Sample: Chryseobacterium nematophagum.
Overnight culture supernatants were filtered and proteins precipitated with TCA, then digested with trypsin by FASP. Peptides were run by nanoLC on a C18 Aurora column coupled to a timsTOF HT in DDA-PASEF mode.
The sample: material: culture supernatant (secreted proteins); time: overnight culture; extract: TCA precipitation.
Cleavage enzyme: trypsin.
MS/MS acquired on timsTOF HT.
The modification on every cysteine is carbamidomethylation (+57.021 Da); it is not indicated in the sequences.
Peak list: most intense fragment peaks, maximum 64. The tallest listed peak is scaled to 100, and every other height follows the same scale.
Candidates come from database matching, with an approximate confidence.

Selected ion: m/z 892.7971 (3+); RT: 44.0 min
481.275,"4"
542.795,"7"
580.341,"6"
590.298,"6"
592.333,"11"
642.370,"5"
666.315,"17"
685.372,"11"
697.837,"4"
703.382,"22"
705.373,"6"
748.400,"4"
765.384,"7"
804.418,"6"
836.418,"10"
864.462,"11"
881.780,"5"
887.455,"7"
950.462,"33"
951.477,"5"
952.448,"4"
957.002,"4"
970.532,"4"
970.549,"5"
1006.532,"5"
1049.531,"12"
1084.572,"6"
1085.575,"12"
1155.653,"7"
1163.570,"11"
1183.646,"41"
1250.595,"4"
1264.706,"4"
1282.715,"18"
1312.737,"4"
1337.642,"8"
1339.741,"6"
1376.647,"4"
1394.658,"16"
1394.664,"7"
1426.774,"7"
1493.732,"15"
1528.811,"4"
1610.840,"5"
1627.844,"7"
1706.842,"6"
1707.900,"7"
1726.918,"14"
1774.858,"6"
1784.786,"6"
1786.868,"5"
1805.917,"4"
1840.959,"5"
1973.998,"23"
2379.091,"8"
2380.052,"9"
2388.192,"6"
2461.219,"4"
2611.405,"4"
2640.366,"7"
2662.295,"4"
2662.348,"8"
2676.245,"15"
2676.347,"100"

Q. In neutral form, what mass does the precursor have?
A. It comes to 2675.369 Da, via (m/z − 1.00728) × 3.

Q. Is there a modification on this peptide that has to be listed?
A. Yes, modified as follows: oxidation on M21.

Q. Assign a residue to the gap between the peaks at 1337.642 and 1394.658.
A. Peak-to-peak difference 57.016; matches glycine (G), residue mass 57.021.

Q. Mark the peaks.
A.
666.32: y6
765.38: y7 +V
836.42: y8 +A
950.46: y9 +N
1049.53: y10 +V
1163.57: y11 +N
1250.60: y12 +S
1337.64: y13 +S
1394.66: y14 +G
697.84: y14 2+
1493.73: y15 +V
1706.84: y17 +NV
1805.92: y18 +V
1974.00: y20 +PA
590.30: b5
703.38: b6 +L
970.53: b9 +PAV
1084.57: b10 +N
542.80: b10 2+
1183.65: b11 +V
592.33: b11 2+
1282.72: b12 +V
1339.74: b13 +G
1426.77: b14 +S
1627.84: b16 +SN
1726.92: b17 +V
1840.96: b18 +N
2388.19: b23
1376.65: y14-H2O
685.37: b6-H2O
1264.71: b12-H2O
705.37: b14-NH3 2+
748.40: b15-H2O 2+
1610.84: b16-NH3
1155.65: a11
481.28: int. PAVNV

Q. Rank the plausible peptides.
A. ENKFALPAVNVVGSSNVNAVM[+15.9949]ETAAK, secure